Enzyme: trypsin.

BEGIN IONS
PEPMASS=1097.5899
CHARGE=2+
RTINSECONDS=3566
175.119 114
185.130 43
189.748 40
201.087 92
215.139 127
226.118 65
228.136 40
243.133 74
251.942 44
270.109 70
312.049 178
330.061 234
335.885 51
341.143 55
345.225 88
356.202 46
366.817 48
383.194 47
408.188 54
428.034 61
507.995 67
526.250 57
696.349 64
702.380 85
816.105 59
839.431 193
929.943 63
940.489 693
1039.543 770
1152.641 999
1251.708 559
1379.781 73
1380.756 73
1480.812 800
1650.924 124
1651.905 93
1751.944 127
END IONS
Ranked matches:
1. ELAETGITQVIVTHEVEVAR - confident, 99%
Mods: none
Calculated mass: 2193.1641 Da
Precursor mass error: +0.5 ppm
Explained intensity: 79%
Precursor neutral mass: 2193.165 Da
Order taken from the database: E1-L2, A3-E4, G6-I7, E15-E17, V18-A19
Ion assignments:
| m/z | ion |
|---|---|
| 175.119 | y1 |
| 345.225 | y3 |
| 702.380 | y6 |
| 839.431 | y7 |
| 940.489 | y8 |
| 1039.543 | y9 |
| 1152.641 | y10 |
| 1251.708 | y11 |
| 1379.781 | y12 |
| 1480.812 | y13 |
| 1650.924 | y15 |
| 1751.944 | y16 |
| 243.133 | b2 |
| 526.250 | b5-H2O |
| 696.349 | b7-H2O |
| 215.139 | a2 |
| 185.130 | internal LA |
| 201.087 | internal AE |
| 228.136 | internal QV |